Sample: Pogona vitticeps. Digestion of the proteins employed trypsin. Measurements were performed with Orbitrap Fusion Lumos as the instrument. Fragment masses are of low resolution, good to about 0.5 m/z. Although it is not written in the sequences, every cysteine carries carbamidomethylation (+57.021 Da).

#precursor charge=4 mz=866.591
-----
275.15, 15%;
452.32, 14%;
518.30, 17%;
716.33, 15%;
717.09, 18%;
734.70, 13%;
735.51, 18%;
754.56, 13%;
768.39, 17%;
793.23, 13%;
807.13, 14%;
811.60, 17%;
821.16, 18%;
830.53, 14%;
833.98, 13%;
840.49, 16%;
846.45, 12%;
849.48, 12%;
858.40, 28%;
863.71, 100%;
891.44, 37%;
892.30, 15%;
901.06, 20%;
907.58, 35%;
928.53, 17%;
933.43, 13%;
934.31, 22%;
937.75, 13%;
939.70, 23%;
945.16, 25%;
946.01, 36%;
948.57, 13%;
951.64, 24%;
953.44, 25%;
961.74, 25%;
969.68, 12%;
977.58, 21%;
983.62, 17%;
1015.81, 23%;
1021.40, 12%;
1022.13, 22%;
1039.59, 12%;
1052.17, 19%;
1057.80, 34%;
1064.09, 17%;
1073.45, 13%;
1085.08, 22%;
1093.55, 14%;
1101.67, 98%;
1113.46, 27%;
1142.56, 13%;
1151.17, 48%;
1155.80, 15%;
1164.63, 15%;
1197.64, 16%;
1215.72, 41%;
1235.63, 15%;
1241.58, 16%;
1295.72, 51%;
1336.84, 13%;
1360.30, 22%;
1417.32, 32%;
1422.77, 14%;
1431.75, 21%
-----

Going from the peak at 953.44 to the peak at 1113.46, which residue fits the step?
Spacing 160.02 -> cysteine (C) with carbamidomethylation, residue mass 160.03.

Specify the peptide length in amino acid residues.
A total of 28 residues.

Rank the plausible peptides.
NCQDINECEVGNECRDDEICSNYHGGYR
Confidence in the match: 0.99

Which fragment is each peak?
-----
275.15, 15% b2;
452.32, 14% y4;
518.30, 17% b4;
716.33, 15% none;
717.09, 18% none;
734.70, 13% none;
735.51, 18% none;
754.56, 13% none;
768.39, 17% none;
793.23, 13% none;
807.13, 14% none;
811.60, 17% none;
821.16, 18% none;
830.53, 14% none;
833.98, 13% none;
840.49, 16% none;
846.45, 12% none;
849.48, 12% none;
858.40, 28% none;
863.71, 100% none;
891.44, 37% none;
892.30, 15% none;
901.06, 20% none;
907.58, 35% none;
928.53, 17% none;
933.43, 13% none;
934.31, 22% none;
937.75, 13% none;
939.70, 23% none;
945.16, 25% y23+++;
946.01, 36% none;
948.57, 13% none;
951.64, 24% y15++;
953.44, 25% y8;
961.74, 25% none;
969.68, 12% none;
977.58, 21% none;
983.62, 17% none;
1015.81, 23% y16++;
1021.40, 12% y25+++;
1022.13, 22% none;
1039.59, 12% none;
1052.17, 19% none;
1057.80, 34% none;
1064.09, 17% y26+++ or y17-H2O++;
1073.45, 13% none;
1085.08, 22% none;
1093.55, 14% none;
1101.67, 98% y18++;
1113.46, 27% y9;
1142.56, 13% none;
1151.17, 48% y19++;
1155.80, 15% none;
1164.63, 15% none;
1197.64, 16% none;
1215.72, 41% y20++;
1235.63, 15% none;
1241.58, 16% none;
1295.72, 51% y21++;
1336.84, 13% none;
1360.30, 22% y22++;
1417.32, 32% y23++;
1422.77, 14% none;
1431.75, 21% none
-----